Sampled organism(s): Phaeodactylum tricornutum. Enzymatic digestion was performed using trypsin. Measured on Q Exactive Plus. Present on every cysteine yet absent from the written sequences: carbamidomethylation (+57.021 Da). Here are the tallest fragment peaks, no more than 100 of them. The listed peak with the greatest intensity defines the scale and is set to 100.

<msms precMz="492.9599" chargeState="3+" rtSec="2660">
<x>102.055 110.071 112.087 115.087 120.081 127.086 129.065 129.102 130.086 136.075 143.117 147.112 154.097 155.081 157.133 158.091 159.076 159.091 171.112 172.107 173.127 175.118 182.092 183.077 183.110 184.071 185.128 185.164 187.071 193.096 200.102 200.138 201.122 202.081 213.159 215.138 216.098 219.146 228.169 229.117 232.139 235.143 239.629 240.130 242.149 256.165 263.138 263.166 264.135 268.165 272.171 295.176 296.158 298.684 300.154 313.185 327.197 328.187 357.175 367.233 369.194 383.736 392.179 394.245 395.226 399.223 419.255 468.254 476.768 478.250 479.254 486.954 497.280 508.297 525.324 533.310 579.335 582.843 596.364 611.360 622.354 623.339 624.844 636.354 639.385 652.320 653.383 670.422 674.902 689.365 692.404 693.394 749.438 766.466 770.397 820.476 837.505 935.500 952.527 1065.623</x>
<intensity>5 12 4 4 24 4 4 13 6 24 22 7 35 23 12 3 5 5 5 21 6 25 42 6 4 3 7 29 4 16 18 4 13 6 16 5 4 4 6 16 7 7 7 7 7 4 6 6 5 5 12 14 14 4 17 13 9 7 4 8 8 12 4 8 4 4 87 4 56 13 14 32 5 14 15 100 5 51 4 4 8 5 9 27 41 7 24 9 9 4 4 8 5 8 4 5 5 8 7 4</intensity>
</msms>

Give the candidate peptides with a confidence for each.
QALVLDALGAPRPR
Confidence: 0.99
Close rivals: none found

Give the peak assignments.
  112.09 Imm-R-NH3
  129.07 GA internal
  143.12 LG-CO internal
  157.13 AL-CO internal
  158.09 y1-NH3+
  159.08 DA-CO internal
  171.11 LG internal
  172.11 a2+
  175.12 y1+
  182.09 b2-H2O+
  183.08 b2-NH3+
  185.13 AL internal
  185.16 LV-CO internal
  187.07 DA internal
  200.10 b2+
  201.12 LD-CO internal
  213.16 LV internal
  229.12 LD internal
  242.15 ALG internal
  263.17 y4++
  272.17 y2+
  295.18 b3-H2O+
  296.16 b3-NH3+
  298.68 y5++
  300.15 LDA internal
  313.19 b3+
  327.20 y6++
  328.19 VLD internal
  357.18 DALG internal
  383.74 y7++
  394.25 b4-H2O+
  395.23 b4-NH3+
  399.22 VLDA internal
  419.26 y8++
  468.25 y9-NH3++
  476.77 y9++
  486.95 precursor-H2O+++
  508.30 y4-NH3+
  525.32 y4+
  533.31 y10++
  579.34 y5-NH3+
  582.84 y11++
  596.36 y5+
  622.35 b6-H2O+
  623.34 b6-NH3+
  636.35 y6-NH3+
  639.39 y12++
  653.38 y6+
  674.90 y13++
  693.39 b7-H2O+
  749.44 y7-NH3+
  766.47 y7+
  820.48 y8-NH3+
  837.51 y8+
  935.50 y9-NH3+

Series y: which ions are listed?
y1, y2, y4, y5, y6, y7, y8, y9, y10, y11, y12 and y13.

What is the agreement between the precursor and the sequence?
A theoretical m/z of 492.9597 puts the error at +0.4 ppm.

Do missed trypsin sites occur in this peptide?
No missed cleavages.

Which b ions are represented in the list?
b2 and b3.